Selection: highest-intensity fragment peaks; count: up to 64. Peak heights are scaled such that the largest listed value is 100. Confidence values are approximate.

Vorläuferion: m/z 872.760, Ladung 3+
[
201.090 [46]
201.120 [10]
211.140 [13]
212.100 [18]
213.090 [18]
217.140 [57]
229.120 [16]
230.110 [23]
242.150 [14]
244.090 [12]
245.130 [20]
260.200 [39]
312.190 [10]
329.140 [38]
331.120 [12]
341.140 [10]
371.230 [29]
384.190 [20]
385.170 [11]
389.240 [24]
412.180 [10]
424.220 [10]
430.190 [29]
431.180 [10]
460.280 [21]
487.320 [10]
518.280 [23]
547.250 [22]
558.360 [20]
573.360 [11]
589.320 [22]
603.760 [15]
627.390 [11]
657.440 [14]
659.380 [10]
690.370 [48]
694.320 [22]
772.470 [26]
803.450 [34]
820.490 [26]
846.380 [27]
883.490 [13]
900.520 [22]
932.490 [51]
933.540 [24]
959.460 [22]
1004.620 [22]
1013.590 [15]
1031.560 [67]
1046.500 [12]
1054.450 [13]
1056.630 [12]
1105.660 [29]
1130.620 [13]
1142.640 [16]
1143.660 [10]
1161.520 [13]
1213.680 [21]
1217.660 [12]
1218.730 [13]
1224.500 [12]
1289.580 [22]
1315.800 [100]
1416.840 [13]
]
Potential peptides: {"MIPASQYFSSGETSVVELTAEELK": "fairly confident, 90%"}
Modifications: none
Elemental formula: C115H182N26O41S
Calculated mass: 2615.2677 Da
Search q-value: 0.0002
Observed mass: 2615.258 Da
Stretches of unproven order: M1-I2, P3-T13, L23-K24
Peaks accounted for: y2 = 260.200, y3 = 389.240, y4 = 518.280, y5 = 589.320, y6 = 690.370, y7 = 803.450, y8 = 932.490, y9 = 1031.560, y10 = 1130.620, y11 = 1217.660, b2 = 245.130, y3-H2O = 371.230, a2 = 217.140, int(PASQ) = 384.190, int(TAEE) = 431.180, int(PASQY) = 547.250, int(PASQYF) = 694.320

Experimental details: Biological source: Rattus norvegicus. Protease for the digest: trypsin. Measured on Q Exactive HF-X.